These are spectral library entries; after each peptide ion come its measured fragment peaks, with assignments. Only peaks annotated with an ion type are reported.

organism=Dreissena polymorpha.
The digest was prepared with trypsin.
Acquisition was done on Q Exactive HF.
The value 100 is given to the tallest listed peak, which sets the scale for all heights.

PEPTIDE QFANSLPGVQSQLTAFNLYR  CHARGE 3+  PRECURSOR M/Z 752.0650
155.082	25% [internal PG]
175.119	30% [y1]
201.124	16% [internal SL]
216.098	16% [internal QS]
248.138	13% [a2]
254.150	20% [internal PGV]
338.181	12% [y2]
382.209	34% [internal PGVQ]
531.217	14% [b5-17]
565.310	24% [y4]
597.302	14% [internal PGVQSQ]
643.321	15% [b6-18]
644.305	15% [b6-17]
661.331	14% [b6]
712.378	37% [y5]
783.416	42% [y6]
884.464	100% [y7]
997.547	53% [y8]
1125.610	16% [y9]
1212.637	38% [y10]
1340.698	14% [y11]
How sure: 90%